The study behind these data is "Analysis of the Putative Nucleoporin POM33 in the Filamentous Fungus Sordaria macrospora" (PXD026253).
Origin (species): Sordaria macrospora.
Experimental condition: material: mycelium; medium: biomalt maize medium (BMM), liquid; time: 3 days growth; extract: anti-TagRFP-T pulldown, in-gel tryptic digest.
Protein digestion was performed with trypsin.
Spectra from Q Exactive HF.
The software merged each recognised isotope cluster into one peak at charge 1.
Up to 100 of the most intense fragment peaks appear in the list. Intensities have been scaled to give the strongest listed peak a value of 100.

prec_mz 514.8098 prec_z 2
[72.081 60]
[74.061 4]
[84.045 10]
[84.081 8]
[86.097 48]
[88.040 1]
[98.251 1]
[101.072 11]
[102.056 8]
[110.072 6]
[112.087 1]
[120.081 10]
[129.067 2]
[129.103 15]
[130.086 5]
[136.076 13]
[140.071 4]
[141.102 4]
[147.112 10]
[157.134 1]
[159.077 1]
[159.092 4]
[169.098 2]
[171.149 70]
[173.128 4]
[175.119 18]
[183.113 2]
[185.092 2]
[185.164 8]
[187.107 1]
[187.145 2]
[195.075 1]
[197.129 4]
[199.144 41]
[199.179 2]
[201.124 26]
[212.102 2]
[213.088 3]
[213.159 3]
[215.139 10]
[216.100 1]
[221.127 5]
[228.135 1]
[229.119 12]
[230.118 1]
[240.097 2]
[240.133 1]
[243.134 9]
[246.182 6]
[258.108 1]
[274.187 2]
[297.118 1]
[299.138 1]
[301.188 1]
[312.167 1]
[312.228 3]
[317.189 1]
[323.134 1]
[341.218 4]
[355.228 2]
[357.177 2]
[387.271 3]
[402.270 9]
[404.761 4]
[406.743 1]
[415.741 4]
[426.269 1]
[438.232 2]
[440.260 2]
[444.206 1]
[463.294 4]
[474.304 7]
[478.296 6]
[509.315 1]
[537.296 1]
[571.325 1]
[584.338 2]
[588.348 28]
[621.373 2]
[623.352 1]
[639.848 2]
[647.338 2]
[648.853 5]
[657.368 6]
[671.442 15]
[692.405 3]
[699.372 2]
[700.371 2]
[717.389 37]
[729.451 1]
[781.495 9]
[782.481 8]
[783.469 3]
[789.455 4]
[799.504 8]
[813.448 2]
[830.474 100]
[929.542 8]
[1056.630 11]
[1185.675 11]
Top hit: VVLENSIVR
Est. probability: 99%
Close rivals: -
PTMs: none
Formula: C45H81N13O14
Monoisotopic mass: 1027.6026 Da
Explained intensity: 64%
Cleavages seen: 8 of 8
Protein's organism: Sordaria macrospora
Residues whose order the peaks leave open: none
Fragment ions:
immonium V 72.081
immonium E-H2O 84.045
immonium L/I 86.097
immonium E 102.056
immonium R-NH3 112.087
a2 171.149
int. SI-CO 173.128
y1 175.119
int. SI-H2O 183.113
int. VL-CO 185.164
b2 199.144
int. SI 201.124
int. VL 213.159
int. LE-CO 215.139
int. LE 243.134
y2 274.187
b3 312.228
int. LEN 357.177
y3 387.271
y7++ 415.741
int. LENS 444.206
y4 474.304
y5-NH3 571.325
y5 588.348
y6-H2O 699.372
y6 717.389
y7-NH3 813.448
y7 830.474
y8 929.542